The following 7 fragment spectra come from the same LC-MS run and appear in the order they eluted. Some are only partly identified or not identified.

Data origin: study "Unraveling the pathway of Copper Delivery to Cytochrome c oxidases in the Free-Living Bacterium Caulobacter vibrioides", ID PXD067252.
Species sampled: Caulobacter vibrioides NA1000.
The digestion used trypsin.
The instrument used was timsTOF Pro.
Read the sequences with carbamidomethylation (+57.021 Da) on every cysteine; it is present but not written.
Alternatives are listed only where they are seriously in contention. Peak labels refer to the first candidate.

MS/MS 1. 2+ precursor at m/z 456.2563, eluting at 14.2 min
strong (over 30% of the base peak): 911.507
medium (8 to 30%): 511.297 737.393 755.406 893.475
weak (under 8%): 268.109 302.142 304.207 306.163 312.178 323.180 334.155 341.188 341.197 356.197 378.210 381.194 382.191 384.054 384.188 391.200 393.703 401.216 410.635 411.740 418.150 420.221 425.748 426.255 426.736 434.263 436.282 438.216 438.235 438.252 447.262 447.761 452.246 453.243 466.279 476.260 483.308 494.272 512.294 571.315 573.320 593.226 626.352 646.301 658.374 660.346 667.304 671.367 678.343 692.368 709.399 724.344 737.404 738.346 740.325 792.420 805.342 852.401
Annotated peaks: no ion series assigned
Proposed sequence: not identified
Measured neutral mass: 910.498 Da

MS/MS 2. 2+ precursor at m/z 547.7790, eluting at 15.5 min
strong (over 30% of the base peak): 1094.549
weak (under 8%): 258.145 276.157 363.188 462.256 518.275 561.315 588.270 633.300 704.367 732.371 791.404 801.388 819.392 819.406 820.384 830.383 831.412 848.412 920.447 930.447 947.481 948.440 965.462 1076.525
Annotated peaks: no ion series assigned
Proposed sequence: none found
Measured neutral mass: 1093.543 Da

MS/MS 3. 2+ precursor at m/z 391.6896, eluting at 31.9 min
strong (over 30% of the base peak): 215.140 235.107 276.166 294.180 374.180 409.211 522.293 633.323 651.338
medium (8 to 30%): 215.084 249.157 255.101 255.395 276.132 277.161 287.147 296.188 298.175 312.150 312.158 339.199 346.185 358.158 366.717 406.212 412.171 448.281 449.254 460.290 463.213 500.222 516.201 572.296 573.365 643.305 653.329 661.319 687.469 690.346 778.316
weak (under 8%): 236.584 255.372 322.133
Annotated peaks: no ion series assigned
Proposed sequence: no reliable match
Measured neutral mass: 781.365 Da

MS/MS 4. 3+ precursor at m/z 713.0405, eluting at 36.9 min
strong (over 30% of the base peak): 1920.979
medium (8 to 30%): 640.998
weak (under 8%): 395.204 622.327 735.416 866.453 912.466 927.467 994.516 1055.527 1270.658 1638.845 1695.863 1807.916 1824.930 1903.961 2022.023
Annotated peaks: no ion series assigned
Proposed sequence: unassigned
Measured neutral mass: 2136.100 Da
Some peaks fit a peptide that may have been co-isolated: ITPQGYREPVQMINLGYR, charge 3, m/z 712.37; its peaks: y3 395.204, y5 622.327, y6 735.416, y7 866.453, y8 994.516, y13 1638.845, y14 1695.863, y16 1920.979, y17 2022.023

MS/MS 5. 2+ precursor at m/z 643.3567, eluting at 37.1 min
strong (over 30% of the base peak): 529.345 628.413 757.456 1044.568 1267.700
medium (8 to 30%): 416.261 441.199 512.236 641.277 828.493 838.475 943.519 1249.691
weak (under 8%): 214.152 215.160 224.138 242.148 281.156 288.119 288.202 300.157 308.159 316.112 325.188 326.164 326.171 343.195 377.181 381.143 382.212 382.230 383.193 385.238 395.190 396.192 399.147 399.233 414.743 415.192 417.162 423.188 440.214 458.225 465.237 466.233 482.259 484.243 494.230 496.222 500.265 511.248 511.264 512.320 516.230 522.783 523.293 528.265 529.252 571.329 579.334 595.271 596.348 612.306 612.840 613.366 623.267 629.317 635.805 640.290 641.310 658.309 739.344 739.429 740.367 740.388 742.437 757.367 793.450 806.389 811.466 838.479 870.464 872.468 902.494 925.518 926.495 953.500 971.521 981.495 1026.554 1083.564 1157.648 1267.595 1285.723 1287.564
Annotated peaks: no ion series assigned
Proposed sequence: no reliable match
Measured neutral mass: 1284.699 Da

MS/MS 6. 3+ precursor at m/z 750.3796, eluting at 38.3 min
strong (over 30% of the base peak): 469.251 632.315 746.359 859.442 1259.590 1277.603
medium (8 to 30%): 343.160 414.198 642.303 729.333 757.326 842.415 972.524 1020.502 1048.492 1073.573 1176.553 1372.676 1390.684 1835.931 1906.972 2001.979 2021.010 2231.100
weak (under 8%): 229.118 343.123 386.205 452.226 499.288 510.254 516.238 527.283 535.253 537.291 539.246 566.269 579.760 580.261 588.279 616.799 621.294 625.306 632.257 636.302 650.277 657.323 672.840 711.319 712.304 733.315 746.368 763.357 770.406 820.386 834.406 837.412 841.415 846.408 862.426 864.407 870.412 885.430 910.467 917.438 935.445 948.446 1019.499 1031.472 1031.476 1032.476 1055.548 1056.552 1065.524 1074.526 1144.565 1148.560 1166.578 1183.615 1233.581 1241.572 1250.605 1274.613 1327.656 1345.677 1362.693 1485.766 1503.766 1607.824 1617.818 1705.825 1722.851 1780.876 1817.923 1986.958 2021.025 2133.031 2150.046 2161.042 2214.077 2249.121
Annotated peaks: no ion series assigned
Proposed sequence: not identified
Measured neutral mass: 2248.117 Da

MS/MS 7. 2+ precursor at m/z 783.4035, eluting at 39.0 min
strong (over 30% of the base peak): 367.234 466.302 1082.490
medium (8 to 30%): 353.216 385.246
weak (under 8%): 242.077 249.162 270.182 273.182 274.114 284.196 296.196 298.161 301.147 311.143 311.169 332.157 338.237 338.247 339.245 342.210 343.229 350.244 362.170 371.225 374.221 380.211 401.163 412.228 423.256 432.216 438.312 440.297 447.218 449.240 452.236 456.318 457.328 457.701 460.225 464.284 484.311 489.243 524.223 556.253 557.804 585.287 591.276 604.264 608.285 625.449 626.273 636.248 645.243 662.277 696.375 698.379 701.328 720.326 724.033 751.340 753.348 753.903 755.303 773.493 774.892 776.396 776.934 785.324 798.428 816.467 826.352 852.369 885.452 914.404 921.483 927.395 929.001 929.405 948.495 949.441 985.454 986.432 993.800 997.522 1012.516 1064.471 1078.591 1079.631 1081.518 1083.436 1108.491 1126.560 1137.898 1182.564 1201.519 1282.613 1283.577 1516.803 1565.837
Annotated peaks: no ion series assigned
Proposed sequence: no peptide assigned
Measured neutral mass: 1564.792 Da